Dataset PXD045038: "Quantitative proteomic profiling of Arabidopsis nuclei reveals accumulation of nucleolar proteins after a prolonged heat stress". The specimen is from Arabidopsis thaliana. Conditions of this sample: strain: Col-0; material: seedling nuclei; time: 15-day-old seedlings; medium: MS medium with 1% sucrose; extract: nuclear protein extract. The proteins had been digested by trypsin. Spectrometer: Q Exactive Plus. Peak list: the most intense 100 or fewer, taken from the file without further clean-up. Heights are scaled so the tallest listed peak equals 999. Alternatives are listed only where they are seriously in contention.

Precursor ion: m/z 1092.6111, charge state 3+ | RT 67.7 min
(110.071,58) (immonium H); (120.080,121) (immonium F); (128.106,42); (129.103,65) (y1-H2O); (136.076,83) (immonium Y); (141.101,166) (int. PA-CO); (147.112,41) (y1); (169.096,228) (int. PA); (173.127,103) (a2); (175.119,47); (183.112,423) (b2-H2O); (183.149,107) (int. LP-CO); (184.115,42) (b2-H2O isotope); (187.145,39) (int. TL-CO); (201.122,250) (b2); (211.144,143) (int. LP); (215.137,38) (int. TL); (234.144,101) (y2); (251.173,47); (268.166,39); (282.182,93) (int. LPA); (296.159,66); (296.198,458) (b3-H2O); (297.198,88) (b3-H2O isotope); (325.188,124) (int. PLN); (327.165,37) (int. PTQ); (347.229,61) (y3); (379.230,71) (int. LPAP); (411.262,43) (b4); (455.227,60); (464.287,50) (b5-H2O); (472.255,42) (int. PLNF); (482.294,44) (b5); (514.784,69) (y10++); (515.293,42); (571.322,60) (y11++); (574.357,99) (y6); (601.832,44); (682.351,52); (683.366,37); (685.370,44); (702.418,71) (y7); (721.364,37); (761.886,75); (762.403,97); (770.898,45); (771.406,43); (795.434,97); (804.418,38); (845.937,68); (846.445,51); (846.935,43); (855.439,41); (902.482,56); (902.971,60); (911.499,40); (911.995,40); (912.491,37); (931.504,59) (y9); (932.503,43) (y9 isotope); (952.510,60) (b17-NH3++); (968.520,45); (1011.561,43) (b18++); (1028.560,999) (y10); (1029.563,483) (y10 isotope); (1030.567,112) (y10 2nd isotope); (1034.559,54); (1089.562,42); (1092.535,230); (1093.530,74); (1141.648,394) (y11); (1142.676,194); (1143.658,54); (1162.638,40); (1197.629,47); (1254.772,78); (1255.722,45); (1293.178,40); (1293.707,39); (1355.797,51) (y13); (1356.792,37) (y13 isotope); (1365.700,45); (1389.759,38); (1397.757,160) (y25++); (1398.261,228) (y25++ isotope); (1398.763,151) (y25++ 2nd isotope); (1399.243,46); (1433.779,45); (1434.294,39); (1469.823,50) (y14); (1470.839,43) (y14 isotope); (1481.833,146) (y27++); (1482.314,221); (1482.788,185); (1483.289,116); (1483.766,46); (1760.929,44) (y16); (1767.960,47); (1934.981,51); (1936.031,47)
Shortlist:
- VTLPAPLNFVNVHLYQNTILPTQQGGLISK (0.99)
Mods: none | Elemental formula: C151H243N39O42 | Theoretical neutral mass: 3274.8078 Da | Taxon: Arabidopsis thaliana | Observed mass: 3274.811 Da